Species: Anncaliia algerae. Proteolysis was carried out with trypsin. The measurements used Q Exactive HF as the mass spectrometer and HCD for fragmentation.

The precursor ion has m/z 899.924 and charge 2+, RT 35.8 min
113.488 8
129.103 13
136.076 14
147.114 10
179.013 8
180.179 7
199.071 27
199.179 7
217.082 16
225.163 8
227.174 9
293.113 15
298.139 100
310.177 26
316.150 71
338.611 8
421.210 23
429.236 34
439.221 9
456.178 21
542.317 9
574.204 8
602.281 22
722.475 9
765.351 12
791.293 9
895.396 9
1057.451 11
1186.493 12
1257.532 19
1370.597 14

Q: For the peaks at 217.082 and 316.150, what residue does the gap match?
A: The gap comes to 99.068. The residue that fits is valine (V), residue mass 99.068.

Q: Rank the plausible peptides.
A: DTVILAEYEYYEYK (near certain)

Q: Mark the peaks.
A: 129.103 = y1-H2O | 136.076 = imm(Y) | 147.114 = y1 | 199.071 = b2-H2O | 199.179 = internal IL-CO | 217.082 = b2 | 227.174 = internal IL | 293.113 = internal EY | 298.139 = b3-H2O | 310.177 = y2 | 316.150 = b3 | 421.210 = y3-H2O | 429.236 = b4 | 439.221 = y3 | 456.178 = internal YEY | 542.317 = b5 | 602.281 = y4 | 765.351 = y5 | 1057.451 = y7 | 1186.493 = y8 | 1257.532 = y9 | 1370.597 = y10

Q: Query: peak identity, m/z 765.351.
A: Ion: y5. m/z: 765.351. Corresponds to the last 5 residues (YYEYK), charge 1+.

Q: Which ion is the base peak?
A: You are looking at b3-H2O at m/z 298.139, which corresponds to the first 3 residues (DTV), charge 1+ after loss of water.